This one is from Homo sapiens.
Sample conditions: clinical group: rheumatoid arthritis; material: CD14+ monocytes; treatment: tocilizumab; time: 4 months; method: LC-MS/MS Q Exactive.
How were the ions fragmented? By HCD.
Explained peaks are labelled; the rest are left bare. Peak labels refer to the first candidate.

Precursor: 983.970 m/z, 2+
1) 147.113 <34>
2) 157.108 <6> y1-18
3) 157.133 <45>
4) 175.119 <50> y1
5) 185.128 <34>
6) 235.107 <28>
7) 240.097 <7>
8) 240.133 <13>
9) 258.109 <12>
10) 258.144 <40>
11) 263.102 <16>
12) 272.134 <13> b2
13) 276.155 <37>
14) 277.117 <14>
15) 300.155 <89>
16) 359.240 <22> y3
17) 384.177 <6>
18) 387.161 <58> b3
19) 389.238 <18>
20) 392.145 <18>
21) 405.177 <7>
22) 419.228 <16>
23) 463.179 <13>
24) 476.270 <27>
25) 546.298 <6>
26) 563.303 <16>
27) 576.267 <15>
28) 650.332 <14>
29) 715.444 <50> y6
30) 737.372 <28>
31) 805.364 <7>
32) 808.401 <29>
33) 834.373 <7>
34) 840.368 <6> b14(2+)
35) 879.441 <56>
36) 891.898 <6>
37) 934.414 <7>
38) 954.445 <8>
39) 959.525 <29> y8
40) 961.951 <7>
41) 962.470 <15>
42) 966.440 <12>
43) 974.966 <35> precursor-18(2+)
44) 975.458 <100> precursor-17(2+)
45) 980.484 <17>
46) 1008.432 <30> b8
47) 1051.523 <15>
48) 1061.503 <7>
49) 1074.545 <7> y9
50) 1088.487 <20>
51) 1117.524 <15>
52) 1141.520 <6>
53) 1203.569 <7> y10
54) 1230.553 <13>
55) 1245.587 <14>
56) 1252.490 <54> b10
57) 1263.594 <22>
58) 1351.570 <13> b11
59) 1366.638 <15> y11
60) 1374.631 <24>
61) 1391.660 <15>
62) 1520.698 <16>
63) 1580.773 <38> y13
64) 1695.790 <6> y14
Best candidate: RDDTIYEDEDVKEAIR, near certain, 99%
Modified residues: none | Chemical formula: C82H131N23O33 | Share of listed intensity explained: 38% | Backbone bonds with an ion: 11 of 15 | Taxon: Homo sapiens